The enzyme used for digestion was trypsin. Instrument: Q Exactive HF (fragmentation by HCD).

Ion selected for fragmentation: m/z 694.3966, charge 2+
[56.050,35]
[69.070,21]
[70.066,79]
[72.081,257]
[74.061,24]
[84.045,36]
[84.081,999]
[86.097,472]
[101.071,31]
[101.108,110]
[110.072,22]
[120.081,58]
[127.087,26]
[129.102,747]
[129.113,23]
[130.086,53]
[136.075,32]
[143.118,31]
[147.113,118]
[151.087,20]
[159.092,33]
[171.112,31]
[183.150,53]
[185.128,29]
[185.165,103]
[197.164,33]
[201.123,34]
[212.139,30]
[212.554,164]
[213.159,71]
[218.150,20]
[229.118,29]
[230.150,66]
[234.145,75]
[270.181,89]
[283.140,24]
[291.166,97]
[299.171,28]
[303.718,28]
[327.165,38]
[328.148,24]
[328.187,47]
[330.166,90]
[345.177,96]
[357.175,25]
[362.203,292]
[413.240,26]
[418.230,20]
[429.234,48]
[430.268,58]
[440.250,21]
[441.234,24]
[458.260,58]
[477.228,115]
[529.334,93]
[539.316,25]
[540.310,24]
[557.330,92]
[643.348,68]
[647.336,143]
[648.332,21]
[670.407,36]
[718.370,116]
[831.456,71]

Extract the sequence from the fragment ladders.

The precursor ion at m/z 694.3966 carries charge 2+, so its neutral mass is 1386.779 Da.

Here is the y series, read from the C-terminus and starting from water plus a proton (19.018):
y1 147.113: +128.095 = K
y2 234.145: +87.032 = S
y3 291.166: +57.021 = G
y4 362.203: +71.037 = A
y5 477.228: +115.025 = D
y7 647.336: +170.108 = a gap that fits A + V, or G + L/I (order open)
y8 718.370: +71.034 = A
y9 831.456: +113.086 = L/I
Gap between the last y ion and the whole peptide (MH+): 556.33 = an unresolved gap

In the b series, reading runs from the N-terminus and begins at a proton (1.007):
b2 230.150: +229.143 = a gap that fits K + T (order open)
b3 345.177: +115.027 = D
b4 458.260: +113.083 = L/I
b5 557.330: +99.070 = V
b6 670.407: +113.077 = L/I

These steps get as far as [229.143 Da]DLVLA[170.108 Da]DAGSK, leaving the gaps open. L is written for L/I.

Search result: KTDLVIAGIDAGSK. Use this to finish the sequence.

229.143: KT, 229.143 by calculation
170.108: GI, 170.106 by calculation
Its calculated mass is 1386.772 Da, and the precursor gives 1386.779.

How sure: near certain, 99%
Ions assigned: y1 = 147.113 | y2 = 234.145 | y3 = 291.166 | y4 = 362.203 | y5 = 477.228 | y7 = 647.336 | y8 = 718.370 | y9 = 831.456 | b2 = 230.150 | b3 = 345.177 | b4 = 458.260 | b5 = 557.330 | b6 = 670.407 | y1-H2O = 129.102 | y1-NH3 = 130.086 | b2-H2O = 212.139 | b3-H2O = 327.165 | b3-NH3 = 328.148 | b4-H2O = 440.250 | b4-NH3 = 441.234 | b5-H2O = 539.316 | a1 = 101.108 | a4 = 430.268 | a5 = 529.334 | internal GI-CO = 143.118 | internal GI = 171.112 | internal IA = 185.128 | internal LV-CO = 185.165 | internal DL-CO = 201.123 | internal LV = 213.159 | internal DL = 229.118 | internal DLV = 328.187 | internal TDL = 330.166 | internal AGID = 357.175 | internal TDLV = 429.234 | imm(V) = 72.081 | imm(T) = 74.061 | imm(K-NH3) = 84.081 | imm(L/I) = 86.097